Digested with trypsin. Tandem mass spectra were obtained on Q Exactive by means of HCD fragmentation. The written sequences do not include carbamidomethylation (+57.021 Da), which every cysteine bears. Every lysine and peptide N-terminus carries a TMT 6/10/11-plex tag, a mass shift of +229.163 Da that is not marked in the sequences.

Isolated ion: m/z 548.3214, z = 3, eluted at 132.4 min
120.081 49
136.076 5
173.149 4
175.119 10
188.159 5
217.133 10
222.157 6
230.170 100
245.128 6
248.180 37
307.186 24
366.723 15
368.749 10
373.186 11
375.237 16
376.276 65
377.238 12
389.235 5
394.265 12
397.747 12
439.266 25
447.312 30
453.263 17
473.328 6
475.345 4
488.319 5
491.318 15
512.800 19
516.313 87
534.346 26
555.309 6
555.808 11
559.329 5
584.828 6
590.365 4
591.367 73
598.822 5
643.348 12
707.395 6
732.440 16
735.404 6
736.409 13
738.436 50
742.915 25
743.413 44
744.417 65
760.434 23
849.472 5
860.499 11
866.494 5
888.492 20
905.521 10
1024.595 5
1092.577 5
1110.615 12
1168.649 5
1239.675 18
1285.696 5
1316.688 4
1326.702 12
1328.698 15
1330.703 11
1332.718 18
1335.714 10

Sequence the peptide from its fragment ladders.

Precursor m/z = 548.3214, charge = 3+, neutral mass = 1641.942 Da.

The y series is read from the C-terminus and starts from water plus a proton (19.018):
y1 376.276: +357.258 = K(+229.16)
y2 447.312: +71.036 = A
y3 534.346: +87.034 = S
y4 591.367: +57.021 = G
y5 738.436: +147.069 = F
y6 866.494: +128.058 = Q
y8 1110.615: +244.121 = a gap (could be F + P, or L/I + M, in either order)
Final y -> MH+: 532.33 = a gap (could be F + R, after taking off the terminal +229.16, in either order)

b-ion ladder, read starting at the N-terminus, from a single proton (1.007):
b1 377.238: +376.231 = F with the terminal +229.16
b 905.521: +528.283 = a stretch of undetermined residues

b 377.238 plus y 1110.615 differs from the neutral mass plus two protons by 156.10 = R

Reading, N- to C-terminus: FR{244.121}QFGSAK (unresolved stretches are given as masses).

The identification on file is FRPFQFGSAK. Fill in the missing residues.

The gap of 244.121 is PF, calculated 244.121.
Calculated mass 1641.940 Da; observed 1641.942 Da.

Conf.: 99%
Assigned peaks: y1 at 376.276, y2 at 447.312, y3 at 534.346, y4 at 591.367, y5 at 738.436, y6 at 866.494, y8 at 1110.615, y8^2+ at 555.808, b1 at 377.238, b4^2+ at 389.235, b5 at 905.521, b5^2+ at 453.263, b7^2+ at 555.309, b8^2+ at 598.822, y6-NH3 at 849.472, b2-NH3 at 516.313, b3-NH3^2+ at 307.186, b4-NH3 at 760.434, b5-NH3 at 888.492, b7-NH3 at 1092.577, internal PF-CO at 217.133, internal PF at 245.128, internal PFQ at 373.186, immonium F at 120.081, intact tag at 230.170